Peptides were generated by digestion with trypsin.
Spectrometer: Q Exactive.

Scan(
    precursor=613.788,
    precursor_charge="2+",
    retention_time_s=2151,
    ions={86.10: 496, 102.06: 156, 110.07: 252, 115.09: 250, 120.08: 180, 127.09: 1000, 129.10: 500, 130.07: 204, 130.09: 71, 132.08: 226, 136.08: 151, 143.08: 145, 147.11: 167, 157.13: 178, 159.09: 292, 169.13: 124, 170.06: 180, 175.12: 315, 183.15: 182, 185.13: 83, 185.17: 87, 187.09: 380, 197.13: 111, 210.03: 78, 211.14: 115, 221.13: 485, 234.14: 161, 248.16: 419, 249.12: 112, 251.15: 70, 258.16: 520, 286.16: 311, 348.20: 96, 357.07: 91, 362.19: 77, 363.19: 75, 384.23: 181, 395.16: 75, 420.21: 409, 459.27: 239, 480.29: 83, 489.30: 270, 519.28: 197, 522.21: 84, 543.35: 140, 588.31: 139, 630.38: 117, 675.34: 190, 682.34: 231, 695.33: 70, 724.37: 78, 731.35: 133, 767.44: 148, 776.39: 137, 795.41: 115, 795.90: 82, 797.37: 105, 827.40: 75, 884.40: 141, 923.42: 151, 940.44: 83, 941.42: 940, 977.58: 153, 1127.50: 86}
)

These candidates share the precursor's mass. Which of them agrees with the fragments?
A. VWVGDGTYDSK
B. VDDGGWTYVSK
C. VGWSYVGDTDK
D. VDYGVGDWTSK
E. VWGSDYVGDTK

E, which is VWGSDYVGDTK. Number of matched b and y ions: 5 for A, 3 for B, 5 for C, 3 for D and 11 for E.

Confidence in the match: near certain, 99%
Peak assignments:
y1-18	129.10
y1-17	130.09
imm. Y	136.08
y1	147.11
imm. W	159.09
y2	248.16
a2	258.16
b2	286.16
y3	363.19
y4	420.21
y5	519.28
y6	682.34
y7	797.37
y8	884.40
y9	941.42
y10	1127.50
Probably mixed in: TFPLHSPIVSK (2+), giving y2 234.14, b2 249.12, y5 543.35, y6 630.38, y7 767.44, y9 977.58